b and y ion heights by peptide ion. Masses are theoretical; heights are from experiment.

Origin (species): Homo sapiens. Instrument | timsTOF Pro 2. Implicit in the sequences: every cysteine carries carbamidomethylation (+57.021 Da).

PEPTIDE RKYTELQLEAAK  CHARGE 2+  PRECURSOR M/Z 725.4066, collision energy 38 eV
289.187, int 74 [y3]
418.230, int 77 [y4]
448.267, int 30 [b3]
531.314, int 77 [y5]
549.314, int 71 [b4]
659.372, int 42 [y6]
678.357, int 79 [b5]
772.456, int 57 [y7]
791.441, int 100 [b6]
919.500, int 62 [b7]
1002.547, int 36 [y9]
1032.584, int 95 [b8]
1161.626, int 68 [b9]
1232.663, int 26 [b10]
1293.705, int 37 [y11]
1303.700, int 55 [b11]

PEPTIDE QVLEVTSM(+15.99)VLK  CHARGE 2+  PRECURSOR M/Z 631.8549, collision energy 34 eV
260.197, int 15 [y2]
341.218, int 73 [b3]
470.261, int 39 [b4]
569.329, int 41 [b5]
593.333, int 66 [y5]
694.380, int 100 [y6]
793.449, int 68 [y7]
904.444, int 42 [b8]
922.491, int 77 [y8]
1035.575, int 41 [y9]
1116.597, int 90 [b10]

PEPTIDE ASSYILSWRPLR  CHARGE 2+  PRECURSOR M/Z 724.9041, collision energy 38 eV
385.256, int 77 [y3]
409.172, int 100 [b4]
522.256, int 85 [b5]
635.340, int 79 [b6]
727.436, int 77 [y5]
814.468, int 57 [y6]
927.552, int 40 [y7]
1040.636, int 67 [y8]
1064.552, int 87 [b9]
1274.689, int 49 [b11]

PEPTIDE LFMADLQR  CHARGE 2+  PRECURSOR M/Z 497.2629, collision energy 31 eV
261.160, int 24 [b2]
416.262, int 17 [y3]
463.237, int 21 [b4]
531.289, int 23 [y4]
578.264, int 21 [b5]
602.326, int 50 [y5]
733.366, int 100 [y6]
880.435, int 21 [y7]

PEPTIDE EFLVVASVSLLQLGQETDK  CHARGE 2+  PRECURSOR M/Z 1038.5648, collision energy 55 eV
489.271, int 96 [b4]
588.339, int 72 [b5]
659.376, int 54 [b6]
677.310, int 92 [y6]
845.477, int 57 [b8]
1031.537, int 87 [y9]
1231.653, int 93 [y11]
1286.735, int 76 [b12]
1488.790, int 13 [y14]
1587.859, int 88 [y15]
1686.927, int 100 [y16]

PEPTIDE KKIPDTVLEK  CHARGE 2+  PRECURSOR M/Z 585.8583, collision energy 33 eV
276.155, int 57 [y2]
370.281, int 34 [b3]
389.239, int 75 [y3]
582.361, int 32 [b5]
589.356, int 58 [y5]
683.409, int 81 [b6]
704.383, int 35 [y6]
782.477, int 36 [b7]
801.435, int 100 [y7]
895.561, int 41 [b8]
914.519, int 15 [y8]
1024.604, int 49 [b9]
1042.614, int 55 [y9]

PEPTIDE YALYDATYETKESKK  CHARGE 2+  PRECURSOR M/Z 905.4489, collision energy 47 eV
348.192, int 100 [b3]
511.255, int 66 [b4]
619.377, int 47 [y5]
720.425, int 39 [y6]
798.367, int 39 [b7]
849.468, int 17 [y7]
961.430, int 50 [b8]
1012.531, int 57 [y8]
1113.579, int 40 [y9]
1184.616, int 26 [y10]
1299.643, int 68 [y11]
1462.706, int 12 [y12]
1646.827, int 16 [y14]

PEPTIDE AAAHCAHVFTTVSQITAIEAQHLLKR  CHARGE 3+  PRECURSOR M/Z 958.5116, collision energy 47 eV
303.214, int 75 [y2]
333.724, int 91 [y5 2+]
397.753, int 79 [y6 2+]
416.298, int 72 [y3]
483.224, int 62 [b9 2+]
511.208, int 57 [b5]
529.382, int 100 [y4]
584.272, int 73 [b11 2+]
640.378, int 53 [y11 2+]
666.441, int 45 [y5]
677.322, int 65 [b13 2+]
719.304, int 29 [b7]
741.351, int 84 [b14 2+]
760.949, int 54 [y13 2+]
794.500, int 19 [y6]
797.893, int 34 [b15 2+]
818.373, int 17 [b8]
848.417, int 55 [b16 2+]
853.999, int 61 [y15 2+]
865.537, int 54 [y7]
883.936, int 72 [b17 2+]
940.478, int 54 [b18 2+]
955.047, int 35 [y17 2+]
965.441, int 59 [b9]
994.579, int 27 [y8]
1004.999, int 83 [b19 2+]
1028.581, int 99 [y18 2+]
1040.518, int 54 [b20 2+]
1066.489, int 61 [b10]
1104.547, int 69 [b21 2+]
1107.663, int 7 [y9]
1178.700, int 10 [y10]
1262.179, int 46 [y22 2+]
1266.605, int 39 [b12]
1279.748, int 39 [y11]
1353.637, int 82 [b13]
1392.832, int 41 [y12]